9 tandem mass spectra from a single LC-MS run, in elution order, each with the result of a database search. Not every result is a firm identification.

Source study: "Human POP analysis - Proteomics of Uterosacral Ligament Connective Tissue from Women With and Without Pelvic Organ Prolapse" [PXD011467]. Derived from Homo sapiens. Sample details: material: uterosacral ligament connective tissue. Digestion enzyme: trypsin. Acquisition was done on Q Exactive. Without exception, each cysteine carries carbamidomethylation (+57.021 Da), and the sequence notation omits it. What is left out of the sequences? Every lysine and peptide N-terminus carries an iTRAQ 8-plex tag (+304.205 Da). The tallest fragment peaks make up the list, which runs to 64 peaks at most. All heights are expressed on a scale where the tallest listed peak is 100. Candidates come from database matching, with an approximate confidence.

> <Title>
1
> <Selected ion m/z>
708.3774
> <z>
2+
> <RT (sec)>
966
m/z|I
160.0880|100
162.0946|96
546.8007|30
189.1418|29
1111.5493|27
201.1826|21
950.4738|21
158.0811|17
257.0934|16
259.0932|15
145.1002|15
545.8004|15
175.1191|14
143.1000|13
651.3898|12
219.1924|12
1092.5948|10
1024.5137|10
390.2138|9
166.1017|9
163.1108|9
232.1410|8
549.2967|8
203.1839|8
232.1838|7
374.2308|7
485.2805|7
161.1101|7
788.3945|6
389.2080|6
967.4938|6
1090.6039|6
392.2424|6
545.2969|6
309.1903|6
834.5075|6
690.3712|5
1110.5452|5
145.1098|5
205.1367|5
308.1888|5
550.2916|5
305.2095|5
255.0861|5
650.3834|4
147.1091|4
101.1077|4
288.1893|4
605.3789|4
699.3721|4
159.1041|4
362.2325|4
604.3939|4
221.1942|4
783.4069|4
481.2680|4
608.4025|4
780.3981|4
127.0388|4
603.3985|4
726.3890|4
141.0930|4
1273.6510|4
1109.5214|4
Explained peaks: 175.12 [y1 +R], 726.39 [y8], 783.41 [y9 +G], 967.49 [y11 +PS], 1024.51 [y12 +G], 392.24 [b1 +S], 690.37 [b5], 950.47 [y11-NH3], 699.37 [parent-H2O(2+)], 305.21 [cleaved tag]
Top hit: SGPSGPAGPTGAR
Confidence: 0.75

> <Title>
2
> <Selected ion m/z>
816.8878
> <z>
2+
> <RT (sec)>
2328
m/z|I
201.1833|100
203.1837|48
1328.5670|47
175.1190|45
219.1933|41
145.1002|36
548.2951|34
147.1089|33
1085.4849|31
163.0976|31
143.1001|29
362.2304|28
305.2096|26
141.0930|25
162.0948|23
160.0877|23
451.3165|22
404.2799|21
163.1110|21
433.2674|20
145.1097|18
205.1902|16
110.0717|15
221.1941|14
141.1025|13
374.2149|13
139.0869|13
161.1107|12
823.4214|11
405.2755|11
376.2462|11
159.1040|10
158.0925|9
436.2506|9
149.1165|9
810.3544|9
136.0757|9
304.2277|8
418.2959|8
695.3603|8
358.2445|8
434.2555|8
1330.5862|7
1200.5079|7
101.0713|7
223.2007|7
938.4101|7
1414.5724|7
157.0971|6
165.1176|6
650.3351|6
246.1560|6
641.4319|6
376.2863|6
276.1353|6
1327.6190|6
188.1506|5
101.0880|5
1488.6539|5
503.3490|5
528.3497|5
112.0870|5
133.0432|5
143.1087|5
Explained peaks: 175.12 [y1 +R], 246.16 [y2 +A], 374.21 [y3 +Q], 650.34 [y5 +FQ(+0.98)], 810.35 [y6 +C], 938.41 [y7 +Q], 1085.48 [y8 +F], 1200.51 [y9 +D], 362.23 [b1 +G], 433.27 [b2 +A], 548.30 [b3 +D], 695.36 [b4 +F], 823.42 [b5 +Q], 158.09 [y1-NH3], 405.28 [a2], 101.07 [Q immonium], 112.09 [R-NH3 immonium], 133.04 [C(cam) immonium], 305.21 [cleaved tag]
Top hit: GADFQCFQ(+0.98)QAR
Confidence: 0.90
Close rivals: GADFQCFQQ(+0.98)AR, 0.05
Modifications: deamidation on Q8; Chemical formula: C63[13C]7H105N20[15N]O22S; Monoisotopic mass: 1631.7669 Da; Intensity explained: 27%

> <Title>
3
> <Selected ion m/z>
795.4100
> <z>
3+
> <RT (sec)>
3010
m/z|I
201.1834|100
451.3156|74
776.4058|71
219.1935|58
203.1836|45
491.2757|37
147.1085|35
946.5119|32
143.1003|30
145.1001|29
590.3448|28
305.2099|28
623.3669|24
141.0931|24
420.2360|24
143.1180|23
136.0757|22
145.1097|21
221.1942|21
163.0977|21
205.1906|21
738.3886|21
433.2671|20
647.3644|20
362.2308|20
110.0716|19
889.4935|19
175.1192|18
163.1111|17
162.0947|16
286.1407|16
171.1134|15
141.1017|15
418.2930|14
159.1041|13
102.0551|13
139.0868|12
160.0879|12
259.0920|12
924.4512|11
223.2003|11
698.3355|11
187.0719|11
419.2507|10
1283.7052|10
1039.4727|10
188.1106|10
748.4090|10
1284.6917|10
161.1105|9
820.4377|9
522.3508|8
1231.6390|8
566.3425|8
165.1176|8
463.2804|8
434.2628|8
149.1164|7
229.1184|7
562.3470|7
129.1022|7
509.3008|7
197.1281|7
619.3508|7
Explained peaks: 451.32 [y1 +K], 566.34 [y2 +D], 623.37 [y3 +G], 738.39 [y4 +D], 924.45 [y6 +GE], 1039.47 [y7 +D], 362.23 [b1 +G], 491.28 [b2 +E], 590.34 [b3 +V], 647.36 [b4 +G], 776.41 [b5 +E], 889.49 [b6 +I], 946.51 [b7 +G], 1231.64 [b10 +LDG], 463.28 [a2], 562.35 [a3], 748.41 [a5], 286.14 [EVG internal], 102.06 [E immonium], 305.21 [cleaved tag]
Top hit: GEVGEIGLDGLDGEDGDK with an M+1 precursor
Confidence: 0.99
Modifications: only the fixed ones; Chemical formula: C86[13C]14H163N25[15N]2O39; Monoisotopic mass: 2382.2012 Da; Intensity explained: 36%

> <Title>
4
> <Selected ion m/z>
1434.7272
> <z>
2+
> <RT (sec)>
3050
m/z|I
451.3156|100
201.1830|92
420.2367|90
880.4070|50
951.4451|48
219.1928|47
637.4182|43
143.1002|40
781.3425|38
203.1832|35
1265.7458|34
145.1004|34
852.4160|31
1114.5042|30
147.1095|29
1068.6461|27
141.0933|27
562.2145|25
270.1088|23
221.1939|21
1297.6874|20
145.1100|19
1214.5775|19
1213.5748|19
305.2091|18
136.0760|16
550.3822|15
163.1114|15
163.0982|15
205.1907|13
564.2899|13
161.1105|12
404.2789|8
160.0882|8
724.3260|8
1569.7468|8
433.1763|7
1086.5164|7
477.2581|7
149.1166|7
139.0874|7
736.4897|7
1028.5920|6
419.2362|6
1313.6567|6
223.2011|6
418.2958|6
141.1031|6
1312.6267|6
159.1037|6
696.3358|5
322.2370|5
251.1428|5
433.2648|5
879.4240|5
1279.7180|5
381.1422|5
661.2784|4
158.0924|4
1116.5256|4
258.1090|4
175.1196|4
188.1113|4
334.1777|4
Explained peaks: 451.32 [y1 +K], 550.38 [y2 +V], 637.42 [y3 +S], 736.49 [y4 +V], 1028.59 [y6 +YE], 1297.69 [y9 +PGD], 420.24 [b1 +D], 477.26 [b2 +G], 564.29 [b3 +S], 724.33 [b4 +C], 781.34 [b5 +G], 880.41 [b6 +V], 951.45 [b7 +A], 1114.50 [b8 +Y], 1213.57 [b9 +V], 1312.63 [b10 +V], 1569.75 [b12 +QE], 852.42 [a6], 1086.52 [a8], 258.11 [QE internal], 270.11 [PGD internal], 562.21 [PGDYE internal], 661.28 [PGDYEV internal], 136.08 [Y immonium], 305.21 [cleaved tag], 1214.58 [b9 iso1]
Top hit: DGSCGVAYVVQEPGDYEVSVK with an M+2 precursor
Confidence: 0.99
Modifications: only the fixed ones; Chemical formula: C111[13C]14H196N30[15N]2O42S; Monoisotopic mass: 2865.4316 Da; Intensity explained: 53%

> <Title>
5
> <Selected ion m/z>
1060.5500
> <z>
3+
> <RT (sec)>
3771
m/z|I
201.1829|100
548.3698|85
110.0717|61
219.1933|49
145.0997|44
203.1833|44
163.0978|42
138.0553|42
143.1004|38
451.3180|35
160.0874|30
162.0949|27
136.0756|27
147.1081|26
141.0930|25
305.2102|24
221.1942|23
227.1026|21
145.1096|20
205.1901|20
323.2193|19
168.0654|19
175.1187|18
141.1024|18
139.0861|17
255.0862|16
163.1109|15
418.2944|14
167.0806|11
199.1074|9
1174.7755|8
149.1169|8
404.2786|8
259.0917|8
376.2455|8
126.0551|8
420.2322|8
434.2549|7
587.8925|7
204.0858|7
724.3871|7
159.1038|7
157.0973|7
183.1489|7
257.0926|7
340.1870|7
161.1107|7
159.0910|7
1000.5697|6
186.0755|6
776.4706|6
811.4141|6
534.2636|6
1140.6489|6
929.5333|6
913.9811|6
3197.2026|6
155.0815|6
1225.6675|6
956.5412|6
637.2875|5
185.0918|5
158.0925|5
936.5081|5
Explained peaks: 451.32 [y1 +K], 548.37 [y2 +P], 434.25 [b1 +E], 929.53 [b5], 1000.57 [b6 +A], 1225.67 [b9 +PAG], 305.21 [cleaved tag]
Top hit: ERIPEAPAGPPSDFGLFLSDDDPK with an M+1 precursor
Confidence: 0.80

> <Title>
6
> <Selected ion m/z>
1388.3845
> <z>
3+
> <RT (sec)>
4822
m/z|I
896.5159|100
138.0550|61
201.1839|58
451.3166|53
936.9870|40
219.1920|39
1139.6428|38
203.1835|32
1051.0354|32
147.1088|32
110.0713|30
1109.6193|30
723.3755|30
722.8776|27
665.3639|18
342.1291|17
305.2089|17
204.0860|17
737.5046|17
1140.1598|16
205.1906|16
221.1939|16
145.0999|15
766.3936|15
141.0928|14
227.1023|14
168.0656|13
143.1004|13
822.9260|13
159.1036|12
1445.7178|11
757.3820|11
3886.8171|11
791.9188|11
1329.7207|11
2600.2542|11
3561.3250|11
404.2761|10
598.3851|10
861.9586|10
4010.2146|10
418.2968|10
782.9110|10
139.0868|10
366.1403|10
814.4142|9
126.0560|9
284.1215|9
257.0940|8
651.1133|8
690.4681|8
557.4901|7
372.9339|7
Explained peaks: 451.32 [y1 +K], 598.39 [y2 +F], 896.52 [y5 +PSN], 1109.62 [y8 +GGV], 737.50 [b1 +K], 1329.72 [b7], 665.36 [b7(2+)], 722.88 [b8(2+) +D], 766.39 [b9(2+) +S], 822.93 [b10(2+) +L], 936.99 [b12(2+) +LD], 1051.04 [b14(2+) +LD], 757.38 [b9-H2O(2+)], 814.41 [b10-NH3(2+)], 342.13 [DPE internal], 305.21 [cleaved tag], 723.38 [b8(2+) iso1]
Top hit: KGEFSGDDSLLDLDPEDTVFYVGGVPSNFK with an M+3 precursor
Confidence: 0.90
Modifications: only the fixed ones; Chemical formula: C167[13C]21H287N42[15N]3O60; Monoisotopic mass: 4159.1405 Da; Intensity explained: 42%

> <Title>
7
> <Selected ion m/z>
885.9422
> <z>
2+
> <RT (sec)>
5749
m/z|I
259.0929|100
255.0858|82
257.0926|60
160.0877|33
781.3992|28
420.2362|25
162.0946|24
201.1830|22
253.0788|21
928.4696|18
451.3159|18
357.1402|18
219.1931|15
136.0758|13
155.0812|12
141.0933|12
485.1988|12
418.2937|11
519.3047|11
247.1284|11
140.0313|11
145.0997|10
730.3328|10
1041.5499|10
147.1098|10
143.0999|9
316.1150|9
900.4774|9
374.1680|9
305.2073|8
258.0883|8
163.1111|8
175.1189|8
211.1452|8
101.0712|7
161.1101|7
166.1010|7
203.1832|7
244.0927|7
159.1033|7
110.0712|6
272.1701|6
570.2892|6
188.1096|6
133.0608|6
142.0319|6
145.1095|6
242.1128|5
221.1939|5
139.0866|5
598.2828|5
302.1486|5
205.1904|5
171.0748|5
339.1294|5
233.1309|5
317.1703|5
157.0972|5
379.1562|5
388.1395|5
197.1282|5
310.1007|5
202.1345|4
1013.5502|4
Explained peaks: 133.06 [y1 +N], 730.33 [y7], 420.24 [b1 +D], 519.30 [b2 +V], 781.40 [b4 +FD], 928.47 [b5 +F], 1041.55 [b6 +I], 900.48 [a5], 1013.55 [a6], 101.07 [Q immonium]
Top hit: DVFDFIPGSDQLN
Confidence: 0.70

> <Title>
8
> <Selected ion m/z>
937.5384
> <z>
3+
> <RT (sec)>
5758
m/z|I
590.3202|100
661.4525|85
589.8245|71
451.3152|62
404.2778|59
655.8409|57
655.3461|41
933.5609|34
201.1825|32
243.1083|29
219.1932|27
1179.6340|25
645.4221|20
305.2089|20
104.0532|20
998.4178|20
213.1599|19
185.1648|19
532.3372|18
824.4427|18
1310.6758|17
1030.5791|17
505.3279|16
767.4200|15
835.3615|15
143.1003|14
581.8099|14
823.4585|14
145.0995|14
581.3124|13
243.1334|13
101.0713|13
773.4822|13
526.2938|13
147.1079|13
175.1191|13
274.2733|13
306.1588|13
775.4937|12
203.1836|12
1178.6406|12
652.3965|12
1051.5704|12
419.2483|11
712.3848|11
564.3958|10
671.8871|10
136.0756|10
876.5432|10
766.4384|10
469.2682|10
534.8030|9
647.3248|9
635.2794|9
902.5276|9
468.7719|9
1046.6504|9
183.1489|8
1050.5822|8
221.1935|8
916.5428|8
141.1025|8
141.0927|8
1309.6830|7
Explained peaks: 451.32 [y1 +K], 564.40 [y2 +L], 661.45 [y3 +P], 775.49 [y4 +N], 876.54 [y5 +T], 933.56 [y6 +G], 1046.65 [y7 +L], 404.28 [b1 +V], 505.33 [b2 +T], 652.40 [b3 +F], 767.42 [b4 +N(+0.98)], 824.44 [b5 +G], 1051.57 [b7 +LN], 1179.63 [b8 +Q], 1310.68 [b9 +M], 916.54 [y6-NH3], 101.07 [Q immonium], 104.05 [M immonium], 305.21 [cleaved tag]
Top hit: VTFN(+0.98)GLNQMIVIELGTNPLK
Confidence: 0.85
Close rivals: VTFNGLNQMIVIELGTNPLK with an M+1 precursor, 0.05; VTFNGLN(+0.98)QMIVIELGTNPLK, 0.05
Modifications: deamidation on N4; Chemical formula: C113[13C]14H212N30[15N]2O36S; Monoisotopic mass: 2809.5873 Da; Intensity explained: 36%

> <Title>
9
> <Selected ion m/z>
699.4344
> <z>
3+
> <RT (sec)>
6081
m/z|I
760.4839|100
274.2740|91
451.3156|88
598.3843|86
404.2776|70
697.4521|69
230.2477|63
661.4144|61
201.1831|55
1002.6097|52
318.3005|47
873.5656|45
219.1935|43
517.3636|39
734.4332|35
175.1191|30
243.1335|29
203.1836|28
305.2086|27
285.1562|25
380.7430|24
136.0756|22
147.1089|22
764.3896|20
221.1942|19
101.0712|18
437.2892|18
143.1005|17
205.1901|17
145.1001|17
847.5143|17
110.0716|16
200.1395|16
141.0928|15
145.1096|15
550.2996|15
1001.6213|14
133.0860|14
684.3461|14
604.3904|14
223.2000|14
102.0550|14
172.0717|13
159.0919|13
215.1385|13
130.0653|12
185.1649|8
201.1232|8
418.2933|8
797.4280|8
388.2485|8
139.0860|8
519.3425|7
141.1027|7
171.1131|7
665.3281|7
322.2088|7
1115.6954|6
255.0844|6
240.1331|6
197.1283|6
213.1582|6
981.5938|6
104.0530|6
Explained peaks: 451.32 [y1 +K], 598.38 [y2 +F], 697.45 [y3 +V], 981.59 [y6 +GNI], 404.28 [b1 +V], 517.36 [b2 +I], 604.39 [b3 +S], 661.41 [b4 +G], 760.48 [b5 +V], 873.57 [b6 +L], 1002.61 [b7 +Q(+0.98)], 1115.70 [b8 +L], 285.16 [LGN internal], 305.21 [cleaved tag]
Top hit: VISGVLQ(+0.98)LGNIVFK
Confidence: 0.98
Modifications: deamidation on Q7; Chemical formula: C84[13C]14H166N22[15N]2O25; Monoisotopic mass: 2095.2866 Da; Intensity explained: 42%